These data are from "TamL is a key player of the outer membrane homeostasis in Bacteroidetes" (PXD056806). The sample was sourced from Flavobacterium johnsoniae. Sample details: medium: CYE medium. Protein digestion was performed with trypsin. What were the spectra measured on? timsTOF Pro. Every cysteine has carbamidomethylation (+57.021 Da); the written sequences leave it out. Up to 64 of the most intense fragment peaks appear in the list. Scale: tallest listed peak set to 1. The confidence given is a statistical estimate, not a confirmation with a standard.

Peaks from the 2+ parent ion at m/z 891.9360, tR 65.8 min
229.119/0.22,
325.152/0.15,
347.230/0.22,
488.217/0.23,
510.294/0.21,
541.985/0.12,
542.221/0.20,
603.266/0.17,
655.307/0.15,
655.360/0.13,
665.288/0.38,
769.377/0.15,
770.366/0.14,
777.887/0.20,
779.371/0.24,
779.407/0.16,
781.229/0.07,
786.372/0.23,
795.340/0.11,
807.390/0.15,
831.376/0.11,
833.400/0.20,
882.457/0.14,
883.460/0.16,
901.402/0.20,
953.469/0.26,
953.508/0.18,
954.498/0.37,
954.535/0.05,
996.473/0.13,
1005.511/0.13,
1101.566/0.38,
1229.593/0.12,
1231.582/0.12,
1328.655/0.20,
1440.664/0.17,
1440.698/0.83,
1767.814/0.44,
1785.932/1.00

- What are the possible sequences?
  EVNPNEFALDGSYSLK
Posterior probability: 0.99
Also possible: -

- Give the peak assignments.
  347.230 y3, 510.294 y4, 769.377 y7, 882.457 y8, 953.508 y9, 1229.593 y11, 1440.698 y13, 777.887 y14++, 229.119 b2, 901.402 b8, 325.152 b3-H2O, 665.288 b6-H2O, 996.473 b9-H2O, 488.217 int PNEF